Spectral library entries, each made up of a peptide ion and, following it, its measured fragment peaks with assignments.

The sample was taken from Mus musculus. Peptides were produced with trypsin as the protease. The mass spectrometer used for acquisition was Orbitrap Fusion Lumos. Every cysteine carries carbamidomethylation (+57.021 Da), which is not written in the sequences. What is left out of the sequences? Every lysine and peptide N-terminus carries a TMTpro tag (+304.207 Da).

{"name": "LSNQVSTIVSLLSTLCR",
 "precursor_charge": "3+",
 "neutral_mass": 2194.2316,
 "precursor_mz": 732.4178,
 "masses": [120.080, 175.118, 230.170, 301.185, 305.214, 318.122, 388.288, 400.171, 418.298, 451.319, 505.330, 548.373, 549.280, 550.297, 564.403, 597.371, 619.373, 636.312, 636.399, 661.383, 663.381, 693.424, 747.430, 749.396, 760.451, 764.426, 846.499, 862.479, 915.520, 923.426, 933.532, 949.511, 998.556, 1016.566, 1034.578, 1048.579, 1161.664, 1262.711, 1264.774, 1349.743],
 "heights": [234, 110, 141, 83, 172, 102, 63, 67, 368, 397, 178, 97, 92, 115, 115, 73, 325, 317, 308, 170, 116, 117, 1000, 311, 149, 72, 402, 130, 129, 62, 108, 432, 125, 321, 84, 490, 71, 62, 66, 167],
 "assignment": ["", "y1", "", "", "intact tag", "y2-NH3", "", "", "b1", "", "b2", "", "y4", "", "", "", "b3", "y5", "", "", "", "", "b4", "y6", "", "", "b5", "y7", "b6-H2O", "", "b6", "y8", "", "b7-H2O", "b7", "y9", "y10", "y11", "", "y12"]}
Assignment confidence: confident

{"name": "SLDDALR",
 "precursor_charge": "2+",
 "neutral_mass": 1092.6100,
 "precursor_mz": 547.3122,
 "masses": [110.071, 136.075, 158.092, 175.119, 230.170, 271.175, 288.202, 305.214, 323.225, 342.213, 359.240, 376.252, 388.287, 390.303, 392.246, 404.282, 418.298, 434.256, 451.319, 457.240, 474.266, 505.330, 566.346, 620.356, 719.388, 735.383, 806.420, 833.429, 864.452, 916.458, 918.465, 919.469, 920.471, 921.472, 933.480, 936.489, 938.495, 963.481, 966.491, 1093.623],
 "heights": [95, 49, 138, 720, 159, 110, 54, 171, 92, 44, 817, 57, 47, 57, 83, 51, 154, 72, 243, 52, 552, 65, 57, 150, 63, 506, 237, 106, 76, 86, 76, 76, 97, 199, 582, 725, 1000, 70, 65, 854],
 "assignment": ["", "", "y1-NH3", "y1", "", "y2-NH3", "y2", "intact tag", "", "y3-NH3", "y3", "", "", "", "b1", "", "", "", "", "y4-NH3", "y4", "b2", "", "b3", "", "b4", "b5", "", "", "", "", "", "", "", "", "", "", "", "", "p"]}
Assignment confidence: confident

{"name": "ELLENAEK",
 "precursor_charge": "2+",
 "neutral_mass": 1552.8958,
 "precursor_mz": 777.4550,
 "masses": [110.071, 138.822, 139.202, 173.149, 174.532, 175.119, 181.235, 183.308, 185.364, 198.052, 206.999, 225.024, 225.425, 226.082, 230.169, 232.176, 253.943, 260.178, 284.654, 302.709, 305.214, 325.183, 406.261, 409.907, 418.296, 434.256, 451.319, 495.016, 519.345, 547.340, 580.363, 651.398, 660.424, 765.444, 789.466, 809.203, 876.474, 894.483, 903.507, 1396.771],
 "heights": [102, 66, 82, 71, 70, 104, 67, 72, 66, 66, 69, 63, 84, 82, 504, 114, 74, 89, 77, 80, 422, 86, 234, 81, 120, 1000, 418, 111, 145, 552, 126, 151, 259, 109, 221, 83, 111, 103, 201, 457],
 "assignment": ["", "", "", "", "", "", "", "", "", "", "", "", "", "", "", "", "", "", "", "", "intact tag", "", "a1", "", "", "b1", "y1", "", "a2", "b2", "y2", "y3", "b3", "y4", "b4", "", "y5-H2O", "y5", "b5", ""]}
Assignment confidence: probable

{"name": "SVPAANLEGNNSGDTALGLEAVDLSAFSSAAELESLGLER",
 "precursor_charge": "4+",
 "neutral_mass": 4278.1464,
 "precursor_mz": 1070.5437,
 "masses": [120.080, 175.118, 181.579, 226.118, 230.170, 243.133, 305.214, 325.186, 392.246, 418.298, 424.255, 451.319, 474.267, 491.314, 494.784, 495.286, 531.382, 548.371, 659.403, 674.382, 730.441, 731.458, 803.425, 844.482, 859.520, 916.507, 957.565, 988.561, 1045.547, 1086.609, 1087.627, 1116.588, 1187.627, 1200.713, 1271.750, 1274.655, 1361.686, 1508.754, 1579.787, 1666.824],
 "heights": [181, 190, 155, 457, 153, 160, 207, 593, 378, 145, 192, 270, 220, 915, 244, 265, 152, 261, 504, 311, 414, 240, 271, 564, 241, 279, 181, 579, 188, 235, 1000, 345, 185, 567, 812, 254, 332, 339, 156, 297],
 "assignment": ["immonium F", "y1", "", "", "", "int. LE", "intact tag", "", "b1", "", "", "", "y4", "b2", "", "", "", "", "b4", "y6", "b5", "", "y7", "b6", "", "y8", "b7", "", "y9", "b8", "", "y10", "y11", "", "", "y12", "y13", "y14", "y15", "y16"]}
Assignment confidence: confident